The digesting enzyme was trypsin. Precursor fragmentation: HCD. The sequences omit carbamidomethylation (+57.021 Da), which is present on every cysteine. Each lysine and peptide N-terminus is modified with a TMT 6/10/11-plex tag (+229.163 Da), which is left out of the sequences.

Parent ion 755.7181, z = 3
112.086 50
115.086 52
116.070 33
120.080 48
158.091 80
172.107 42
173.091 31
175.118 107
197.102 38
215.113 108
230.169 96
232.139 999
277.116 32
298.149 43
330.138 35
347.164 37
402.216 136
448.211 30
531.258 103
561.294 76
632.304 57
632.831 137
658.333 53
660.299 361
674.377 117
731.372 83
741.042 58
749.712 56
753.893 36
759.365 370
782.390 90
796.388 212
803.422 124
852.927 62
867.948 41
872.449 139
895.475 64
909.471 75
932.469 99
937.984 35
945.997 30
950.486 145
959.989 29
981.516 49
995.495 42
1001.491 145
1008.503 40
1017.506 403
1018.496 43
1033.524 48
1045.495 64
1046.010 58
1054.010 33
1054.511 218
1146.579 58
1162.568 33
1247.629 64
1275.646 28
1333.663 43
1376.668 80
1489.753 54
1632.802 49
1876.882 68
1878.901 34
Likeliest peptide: GDEEVIETGRFEILTDGR [99%]
Mods: only the fixed ones | Chemical formula: C94[13C]4H158N25[15N]O35 | Precursor mass error: -7.2 ppm | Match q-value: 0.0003 | Neutral mass: 2264.132 Da | Stretches of unproven order: G1-D2, T8-R10
Annotated peaks: y(1) 175.118, y(2) 232.139, y(3) 347.164, y(4) 448.211, y(5) 561.294, y(6) 674.377, y(7) 803.422, y(8) 950.486, y(11)++ 632.831, y(13)++ 753.893, y(15)++ 867.948, y(16)++ 932.469, b(2) 402.216, b(3) 531.258, b(4) 660.299, b(5) 759.365, b(6) 872.449, b(7) 1001.491, b(10)++ 658.333, b(12)++ 796.388, b(13)++ 852.927, b(14)++ 909.471, b(15)++ 959.989, b(16)++ 1017.506, b(17)++ 1046.010, y(1)-NH3 158.091, y(2)-NH3 215.113, y(3)-NH3 330.138, y(10)-NH3 1146.579, y(11)-NH3 1247.629, y(12)-NH3 1376.668, y(13)-NH3 1489.753, b(16)-H2O++ 1008.503, a(4) 632.304, a(5) 731.372, prec-H2O+++ 749.712, internal FE 277.116, Imm-R-NH3 112.086, Imm-F 120.080, whole tag 230.169